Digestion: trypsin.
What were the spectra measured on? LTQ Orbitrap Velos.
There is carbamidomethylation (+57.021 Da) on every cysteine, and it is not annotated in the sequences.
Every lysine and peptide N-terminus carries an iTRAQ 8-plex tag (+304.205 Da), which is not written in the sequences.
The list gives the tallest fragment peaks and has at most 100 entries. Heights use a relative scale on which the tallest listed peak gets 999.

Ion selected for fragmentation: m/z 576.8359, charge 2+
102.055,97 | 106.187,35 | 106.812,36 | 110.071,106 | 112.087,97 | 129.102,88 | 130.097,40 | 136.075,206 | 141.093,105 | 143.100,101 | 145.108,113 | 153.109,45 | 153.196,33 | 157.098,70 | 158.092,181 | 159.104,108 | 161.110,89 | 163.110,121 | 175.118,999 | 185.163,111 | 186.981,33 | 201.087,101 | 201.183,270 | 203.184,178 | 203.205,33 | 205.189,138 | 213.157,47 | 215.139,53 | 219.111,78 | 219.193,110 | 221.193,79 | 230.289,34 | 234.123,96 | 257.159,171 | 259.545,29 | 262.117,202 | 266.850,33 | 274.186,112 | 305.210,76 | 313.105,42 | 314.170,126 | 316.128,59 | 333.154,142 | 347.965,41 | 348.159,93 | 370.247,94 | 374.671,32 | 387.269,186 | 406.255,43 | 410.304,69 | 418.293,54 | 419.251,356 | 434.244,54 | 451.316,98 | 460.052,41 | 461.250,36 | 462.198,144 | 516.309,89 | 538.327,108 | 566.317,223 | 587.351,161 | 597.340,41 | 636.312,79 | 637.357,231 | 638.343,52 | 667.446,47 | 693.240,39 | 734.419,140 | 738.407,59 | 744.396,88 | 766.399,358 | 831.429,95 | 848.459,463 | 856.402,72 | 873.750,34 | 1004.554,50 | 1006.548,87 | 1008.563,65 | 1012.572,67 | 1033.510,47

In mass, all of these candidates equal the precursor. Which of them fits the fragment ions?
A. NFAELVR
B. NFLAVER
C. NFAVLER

Candidate A.

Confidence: high
Annotated peaks:
175.12 y1
274.19 y2
387.27 y3
516.31 y4
587.35 y5
734.42 y6
419.25 b1
566.32 b2
637.36 b3
766.40 b4
158.09 y1-NH3
257.16 y2-NH3
370.25 y3-NH3
538.33 a2
738.41 a4
314.17 int(AEL)
102.06 E immonium
112.09 R-NH3 immonium
305.21 tag ion